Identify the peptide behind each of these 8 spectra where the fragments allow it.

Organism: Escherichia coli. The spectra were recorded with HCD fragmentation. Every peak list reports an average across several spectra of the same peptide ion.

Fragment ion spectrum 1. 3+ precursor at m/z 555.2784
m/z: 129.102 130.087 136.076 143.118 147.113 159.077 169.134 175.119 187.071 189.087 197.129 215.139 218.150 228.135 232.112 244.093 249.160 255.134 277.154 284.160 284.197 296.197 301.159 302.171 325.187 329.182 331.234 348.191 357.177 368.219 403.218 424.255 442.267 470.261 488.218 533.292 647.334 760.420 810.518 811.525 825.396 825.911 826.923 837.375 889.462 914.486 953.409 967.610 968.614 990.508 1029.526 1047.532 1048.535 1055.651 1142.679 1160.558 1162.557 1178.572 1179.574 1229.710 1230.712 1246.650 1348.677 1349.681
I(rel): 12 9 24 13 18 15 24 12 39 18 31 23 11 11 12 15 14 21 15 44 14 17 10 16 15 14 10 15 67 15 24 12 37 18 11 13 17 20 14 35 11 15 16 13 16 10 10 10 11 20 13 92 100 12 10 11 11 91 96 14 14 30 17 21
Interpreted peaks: 147.113 y1 +K | 218.150 y2 +A | 331.234 y3 +L | 533.292 y5 +SD | 647.334 y6 +N | 760.420 y7 +L | 889.462 y8 +E | 990.508 y9 +T | 1047.532 y10 +G | 187.071 b2 +GE | 357.177 b4 +LG | 470.261 b5 +I | 129.102 y1-H2O | 130.087 y1-NH3 | 1029.526 y10-H2O | 159.077 a2 | 329.182 a4 | 442.267 a5 | 284.197 LGI internal | 1048.535 y10 iso1
Candidate: GELGIM[Oxidation]GTELNSDLAK
Posterior probability: 99%
Other contenders: -

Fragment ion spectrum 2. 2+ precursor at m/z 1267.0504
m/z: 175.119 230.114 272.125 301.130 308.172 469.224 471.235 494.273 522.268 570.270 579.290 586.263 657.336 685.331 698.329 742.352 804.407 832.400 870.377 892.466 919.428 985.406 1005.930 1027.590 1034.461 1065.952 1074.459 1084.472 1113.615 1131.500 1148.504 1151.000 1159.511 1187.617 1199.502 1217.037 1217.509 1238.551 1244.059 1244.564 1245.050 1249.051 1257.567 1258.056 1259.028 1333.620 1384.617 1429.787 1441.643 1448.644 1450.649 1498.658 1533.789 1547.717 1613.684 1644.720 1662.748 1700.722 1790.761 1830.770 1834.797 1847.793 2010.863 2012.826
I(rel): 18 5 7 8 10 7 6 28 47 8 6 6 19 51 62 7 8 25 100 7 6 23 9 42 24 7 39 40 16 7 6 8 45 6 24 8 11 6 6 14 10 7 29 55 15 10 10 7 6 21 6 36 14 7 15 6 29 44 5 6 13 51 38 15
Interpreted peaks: 175.119 y1 +R | 469.224 y3 +YM | 570.270 y4 +T | 698.329 y5 +Q | 870.377 y7 +GD | 985.406 y8 +D | 1084.472 y9 +V | 1199.502 y10 +D | 1131.500 y18 2+ | 1217.509 y20 2+ +DG | 272.125 b3 +VDG | 522.268 b5 +LH | 685.331 b6 +Y | 832.400 b7 +F | 919.428 b8 +S | 1034.461 b9 +D | 1148.504 b10 +N | 1830.770 y15-H2O | 1065.952 y17-H2O 2+ | 1151.000 y19-H2O 2+ | 494.273 a5 | 657.336 a6 | 804.407 a7 | 1258.056 prec-H2O 2+ | 230.114 QT internal | 301.130 HY internal | 308.172 GLH internal | 471.235 GLHY internal
Candidate: VDGLHYFSDNK[Carboxymethyl]DVDGDQTYMR
Posterior probability: 99%
Other contenders: -

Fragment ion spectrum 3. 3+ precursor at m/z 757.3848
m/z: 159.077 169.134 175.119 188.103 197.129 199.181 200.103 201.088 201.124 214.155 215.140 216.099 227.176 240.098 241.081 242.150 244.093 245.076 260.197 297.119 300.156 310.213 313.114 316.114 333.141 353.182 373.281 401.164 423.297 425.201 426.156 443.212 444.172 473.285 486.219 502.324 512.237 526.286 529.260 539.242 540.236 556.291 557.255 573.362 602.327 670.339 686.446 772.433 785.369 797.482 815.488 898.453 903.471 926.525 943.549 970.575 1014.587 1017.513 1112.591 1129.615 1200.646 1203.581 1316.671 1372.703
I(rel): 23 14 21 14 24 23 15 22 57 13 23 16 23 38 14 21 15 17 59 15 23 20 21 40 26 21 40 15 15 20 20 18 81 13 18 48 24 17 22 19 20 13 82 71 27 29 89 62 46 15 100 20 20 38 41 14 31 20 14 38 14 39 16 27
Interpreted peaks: 260.197 y2 +LK | 373.281 y3 +I | 502.324 y4 +E | 573.362 y5 +A | 686.446 y6 +L | 815.488 y7 +E | 943.549 y8 +Q | 1014.587 y9 +A | 1129.615 y10 +S[Formyl] | 1200.646 y11 +A | 1372.703 y13 +GD | 316.114 b3 +ADE | 444.172 b4 +Q | 557.255 b5 +I | 670.339 b6 +L | 785.369 b7 +D | 898.453 b8 +I | 797.482 y7-H2O | 926.525 y8-NH3 | 1112.591 y10-NH3 | 539.242 b5-H2O | 540.236 b5-NH3 | 159.077 a2 | 529.260 a5 | 199.181 IL-CO internal | 200.103 AQ internal | 201.088 AE internal | 214.155 QI-CO internal | 227.176 IL internal | 242.150 QI internal | 244.093 GDA internal | 245.076 DE internal | 401.164 DIGD internal | 443.212 ELAE internal | 486.219 DEQI internal
Candidate: ADEQILDIGDAS[Formyl]AQELAEILK
Posterior probability: 99%
Other contenders: -

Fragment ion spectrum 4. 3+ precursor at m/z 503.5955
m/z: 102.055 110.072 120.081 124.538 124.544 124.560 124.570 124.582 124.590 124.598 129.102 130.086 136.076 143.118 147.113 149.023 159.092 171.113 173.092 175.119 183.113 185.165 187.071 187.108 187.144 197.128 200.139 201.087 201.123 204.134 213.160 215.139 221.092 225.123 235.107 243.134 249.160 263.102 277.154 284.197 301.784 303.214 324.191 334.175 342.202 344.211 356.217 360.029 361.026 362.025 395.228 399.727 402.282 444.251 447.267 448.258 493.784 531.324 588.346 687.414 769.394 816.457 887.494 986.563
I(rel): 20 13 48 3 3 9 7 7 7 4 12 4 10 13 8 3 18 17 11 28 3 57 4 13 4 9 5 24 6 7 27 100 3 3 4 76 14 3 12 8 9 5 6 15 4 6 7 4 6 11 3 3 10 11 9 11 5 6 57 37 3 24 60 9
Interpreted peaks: 175.119 y1 +R | 243.134 b2 +LE | 356.217 b3 +L | 225.123 b2-H2O | 215.139 a2 | 284.197 LVA internal | 324.191 ELV-H2O internal | 342.202 ELV internal | 102.055 immonium E
Candidate: LELVAEVGEVKS[Phospho]R
Posterior probability: 50%
Other contenders: -

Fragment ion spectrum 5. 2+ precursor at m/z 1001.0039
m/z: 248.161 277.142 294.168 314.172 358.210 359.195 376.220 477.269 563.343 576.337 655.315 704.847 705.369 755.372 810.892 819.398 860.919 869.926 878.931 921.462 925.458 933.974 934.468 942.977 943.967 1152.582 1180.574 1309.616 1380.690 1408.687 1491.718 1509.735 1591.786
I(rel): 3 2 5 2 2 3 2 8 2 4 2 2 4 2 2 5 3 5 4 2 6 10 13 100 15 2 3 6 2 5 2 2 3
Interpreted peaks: 248.161 y2 +TK | 376.220 y3 +Q | 477.269 y4 +T | 576.337 y5 +V | 294.168 b2 +HR | 563.343 b5 +GVI | 358.210 y3-H2O | 359.195 y3-NH3 | 277.142 b2-NH3
Candidate: HRGVIC[Carbamidomethyl]EKC[Carbamidomethyl]GVEVTQTK
Posterior probability: 90%
Other contenders: -

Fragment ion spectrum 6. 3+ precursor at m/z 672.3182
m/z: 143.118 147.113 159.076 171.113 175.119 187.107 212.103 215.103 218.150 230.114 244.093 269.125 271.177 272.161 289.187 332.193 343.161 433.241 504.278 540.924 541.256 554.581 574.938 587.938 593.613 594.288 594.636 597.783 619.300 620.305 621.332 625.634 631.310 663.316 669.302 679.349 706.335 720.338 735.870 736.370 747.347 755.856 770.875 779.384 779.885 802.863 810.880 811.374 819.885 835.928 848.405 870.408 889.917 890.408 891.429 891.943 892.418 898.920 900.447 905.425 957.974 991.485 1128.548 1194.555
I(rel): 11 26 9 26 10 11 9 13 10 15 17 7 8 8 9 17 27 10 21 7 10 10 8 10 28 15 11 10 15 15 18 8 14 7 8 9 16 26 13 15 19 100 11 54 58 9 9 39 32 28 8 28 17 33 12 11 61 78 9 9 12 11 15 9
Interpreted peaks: 147.113 y1 +K | 332.193 y3 +GQ | 433.241 y4 +T | 504.278 y5 +A | 619.300 y6 +D | 706.335 y7 +S | 892.418 y8 +W | 991.485 y9 +V | 1128.548 y10 +H | 171.113 b2 +LG | 143.118 a2 | 212.103 ATG-H2O internal | 230.114 ATG internal
Candidate: LGT[Carbamidomethyl]QANNMHVWSDATGQK
Posterior probability: 99%
Other contenders: -

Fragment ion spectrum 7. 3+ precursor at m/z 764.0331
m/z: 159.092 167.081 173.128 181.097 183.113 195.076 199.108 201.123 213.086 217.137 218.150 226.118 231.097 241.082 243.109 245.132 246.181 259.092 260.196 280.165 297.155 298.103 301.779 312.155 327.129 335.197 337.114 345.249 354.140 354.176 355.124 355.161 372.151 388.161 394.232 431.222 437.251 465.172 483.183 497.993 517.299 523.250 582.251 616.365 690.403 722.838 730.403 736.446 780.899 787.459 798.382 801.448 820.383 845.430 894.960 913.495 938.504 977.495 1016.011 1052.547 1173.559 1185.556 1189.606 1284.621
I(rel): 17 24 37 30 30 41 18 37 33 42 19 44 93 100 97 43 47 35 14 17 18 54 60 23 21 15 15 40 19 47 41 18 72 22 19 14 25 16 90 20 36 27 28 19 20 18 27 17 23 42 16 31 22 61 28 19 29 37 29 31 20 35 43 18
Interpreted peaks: 246.181 y2 +VK | 345.249 y3 +V | 173.128 y3 2+ | 517.299 y5 +GD | 616.365 y6 +V | 730.403 y7 +N | 801.448 y8 +A | 938.504 y9 +H | 1052.547 y10 +N | 1189.606 y11 +H | 845.430 y15 2+ | 894.960 y16 2+ +V | 259.092 b2 +EE | 241.082 b2-H2O | 298.103 b3-H2O | 355.124 b4-H2O | 231.097 a2 | 388.161 SNW internal | 159.092 immonium W
Candidate: EEGGQ[Deamidated]VSNWLHNHANVGDVVK
Posterior probability: 70%
Other contenders: EEGGQVSN[Deamidated]WLHNHANVGDVVK, 25%
Same sequence; the site is what is uncertain.

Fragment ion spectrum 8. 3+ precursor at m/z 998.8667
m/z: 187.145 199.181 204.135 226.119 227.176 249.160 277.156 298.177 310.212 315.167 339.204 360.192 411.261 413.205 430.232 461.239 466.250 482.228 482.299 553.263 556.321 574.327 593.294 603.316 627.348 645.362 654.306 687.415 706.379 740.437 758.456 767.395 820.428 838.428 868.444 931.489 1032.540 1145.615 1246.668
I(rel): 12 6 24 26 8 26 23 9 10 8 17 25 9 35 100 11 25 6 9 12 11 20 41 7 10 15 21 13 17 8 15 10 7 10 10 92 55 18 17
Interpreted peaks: 204.135 y2 +GK | 430.232 y4 +PE | 593.294 y5 +Y | 706.379 y6 +I | 931.489 y8 +PQ | 466.250 y8 2+ | 1032.540 y9 +T | 1145.615 y10 +I | 1246.668 y11 +T | 315.167 y3-H2O | 413.205 y4-NH3 | 226.119 PQ internal | 249.160 IY-CO internal | 277.156 IY internal | 298.177 PSL internal | 339.204 PQI internal
Candidate: M[Oxidation]VRIYTLTLAPSLDSATITPQIYPEGK
Posterior probability: 90%
Other contenders: -